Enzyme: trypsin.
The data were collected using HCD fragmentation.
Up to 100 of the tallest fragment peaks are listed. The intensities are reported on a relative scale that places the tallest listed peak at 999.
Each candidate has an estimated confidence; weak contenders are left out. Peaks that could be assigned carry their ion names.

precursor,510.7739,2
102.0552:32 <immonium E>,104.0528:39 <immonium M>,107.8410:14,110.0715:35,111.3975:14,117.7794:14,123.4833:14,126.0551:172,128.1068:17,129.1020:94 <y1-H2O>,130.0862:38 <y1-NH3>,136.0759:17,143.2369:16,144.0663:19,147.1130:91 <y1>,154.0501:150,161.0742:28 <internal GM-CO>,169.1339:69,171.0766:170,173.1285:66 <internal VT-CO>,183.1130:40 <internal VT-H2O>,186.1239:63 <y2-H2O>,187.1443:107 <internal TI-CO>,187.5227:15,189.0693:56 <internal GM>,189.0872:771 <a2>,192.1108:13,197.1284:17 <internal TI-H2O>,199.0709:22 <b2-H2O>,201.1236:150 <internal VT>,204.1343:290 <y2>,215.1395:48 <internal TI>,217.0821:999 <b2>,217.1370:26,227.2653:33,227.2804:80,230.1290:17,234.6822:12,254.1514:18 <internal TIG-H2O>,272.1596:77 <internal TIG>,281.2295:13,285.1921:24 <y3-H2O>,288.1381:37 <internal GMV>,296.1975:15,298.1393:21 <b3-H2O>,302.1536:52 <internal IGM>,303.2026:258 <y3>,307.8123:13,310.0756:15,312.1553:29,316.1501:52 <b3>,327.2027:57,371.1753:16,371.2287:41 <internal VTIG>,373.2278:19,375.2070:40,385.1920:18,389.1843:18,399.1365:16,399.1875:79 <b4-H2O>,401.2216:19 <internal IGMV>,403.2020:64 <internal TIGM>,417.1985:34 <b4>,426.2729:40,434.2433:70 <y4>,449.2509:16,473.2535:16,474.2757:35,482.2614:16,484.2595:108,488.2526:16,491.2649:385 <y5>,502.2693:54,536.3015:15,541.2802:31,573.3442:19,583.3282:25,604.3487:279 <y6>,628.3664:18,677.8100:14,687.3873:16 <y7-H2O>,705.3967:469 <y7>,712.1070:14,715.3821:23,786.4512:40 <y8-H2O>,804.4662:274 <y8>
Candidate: SEVTIGMVGK 0.99
Modified residues: none; Elemental formula: C43H77N11O15S; Calculated monoisotopic mass: 1019.5321 Da; Mass error: +1.1 ppm; Share of listed intensity explained: 76%; Bond coverage: 8 of 9; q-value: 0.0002; Observed mass: 1019.533 Da; Termini: one end was not made by the enzyme; Order not fixed by the main ion series: S1-E2